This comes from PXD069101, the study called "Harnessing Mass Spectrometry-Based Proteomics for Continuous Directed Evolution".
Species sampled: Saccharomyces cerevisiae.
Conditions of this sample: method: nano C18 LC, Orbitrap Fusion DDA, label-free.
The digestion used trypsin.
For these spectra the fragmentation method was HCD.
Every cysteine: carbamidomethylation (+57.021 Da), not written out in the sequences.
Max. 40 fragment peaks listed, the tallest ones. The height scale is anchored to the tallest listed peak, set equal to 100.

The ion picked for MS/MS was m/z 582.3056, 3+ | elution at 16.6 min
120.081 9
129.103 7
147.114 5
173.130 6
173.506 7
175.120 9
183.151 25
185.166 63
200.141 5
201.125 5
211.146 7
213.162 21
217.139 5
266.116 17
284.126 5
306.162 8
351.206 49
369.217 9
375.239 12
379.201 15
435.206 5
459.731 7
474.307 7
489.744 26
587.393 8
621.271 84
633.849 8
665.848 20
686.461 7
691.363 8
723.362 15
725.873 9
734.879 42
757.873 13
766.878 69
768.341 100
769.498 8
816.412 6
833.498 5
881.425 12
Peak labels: 175.120 y1 +R | 375.239 y3 +SL | 474.307 y4 +V | 587.393 y5 +L | 686.461 y6 +V | 833.498 y7 +M[Oxidation] | 665.848 y12++ | 723.362 y13++ +D | 766.878 y14++ +S | 816.412 y15++ +V | 213.162 b2 +LV | 769.498 y7-CH4SO | 633.849 y12-CH4SO++ | 691.363 y13-CH4SO++ | 734.879 y14-CH4SO++ | 757.873 y14-H2O++ | 185.166 a2
Ranked matches:
1) LVSDGTDSHM[Oxidation]VLVSLR 99%
PTMs: oxidation on M10
Chemical formula: C73H125N21O26S
Calculated mass: 1743.8825 Da
Mass error: +7.1 ppm
Share of listed intensity explained: 43%
Protein: Serine hydroxymethyltransferase (SHM2, A7A0W4)
Location: 340-355